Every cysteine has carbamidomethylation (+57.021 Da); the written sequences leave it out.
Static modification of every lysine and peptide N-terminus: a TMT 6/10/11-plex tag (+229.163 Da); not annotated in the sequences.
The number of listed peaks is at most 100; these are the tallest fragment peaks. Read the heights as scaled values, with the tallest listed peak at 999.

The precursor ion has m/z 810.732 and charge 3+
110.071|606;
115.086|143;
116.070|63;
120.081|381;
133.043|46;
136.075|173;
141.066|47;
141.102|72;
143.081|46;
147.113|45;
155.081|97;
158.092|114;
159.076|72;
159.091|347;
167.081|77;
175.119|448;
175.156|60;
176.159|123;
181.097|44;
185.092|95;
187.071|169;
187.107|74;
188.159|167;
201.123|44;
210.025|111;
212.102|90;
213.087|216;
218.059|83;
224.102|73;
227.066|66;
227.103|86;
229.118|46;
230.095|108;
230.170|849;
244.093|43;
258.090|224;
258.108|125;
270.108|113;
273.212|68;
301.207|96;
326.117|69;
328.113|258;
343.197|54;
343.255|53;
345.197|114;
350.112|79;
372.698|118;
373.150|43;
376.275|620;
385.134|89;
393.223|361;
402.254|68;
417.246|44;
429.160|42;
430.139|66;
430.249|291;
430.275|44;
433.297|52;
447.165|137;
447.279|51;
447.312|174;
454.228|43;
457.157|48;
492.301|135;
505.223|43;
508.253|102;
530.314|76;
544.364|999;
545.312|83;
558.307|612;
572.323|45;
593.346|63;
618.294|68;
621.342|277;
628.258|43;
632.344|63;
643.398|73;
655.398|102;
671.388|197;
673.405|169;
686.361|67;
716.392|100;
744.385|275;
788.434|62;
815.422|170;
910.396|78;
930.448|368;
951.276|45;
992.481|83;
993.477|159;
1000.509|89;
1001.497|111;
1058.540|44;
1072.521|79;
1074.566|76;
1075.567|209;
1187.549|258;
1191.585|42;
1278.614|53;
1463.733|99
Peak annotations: immonium W = 159.091; whole tag = 230.170; internal ADA = 258.108; internal GPD = 270.108; a1+ = 273.212; b1+ = 301.207; internal PDD = 328.113; internal WAD = 373.150; y1+ = 376.275; internal GPDD = 385.134; a2+ = 402.254; b2+ = 430.249; y2+ = 447.312; internal PDDE = 457.157; a3+ = 530.314; y3+ = 544.364; b3+ = 558.307; y4-H2O+ = 655.398; y4+ = 673.405; a4+ = 716.392; b4+ = 744.385; y5+ = 788.434; b5+ = 815.422; b6+ = 930.448; y7+ = 1000.509; b8+ = 1072.521; b9+ = 1187.549
ID: AEQWADAADVSGPDDEPAK
Confidence: 0.99
Modified residues: only the fixed ones; Chemical formula: C99[13C]8H162N24[15N]2O38; Monoisotopic mass: 2429.1752 Da; Backbone bonds with an ion: 14 of 18; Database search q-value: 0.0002; Precursor neutral mass: 2429.174 Da

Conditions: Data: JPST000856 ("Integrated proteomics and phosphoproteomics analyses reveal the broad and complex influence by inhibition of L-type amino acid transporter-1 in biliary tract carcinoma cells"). Sample from Homo sapiens. Sample conditions: strain: KKU-100; material: biliary tract cancer cells; extract: whole proteome. The proteins were cleaved with trypsin. Spectra were acquired on Q Exactive.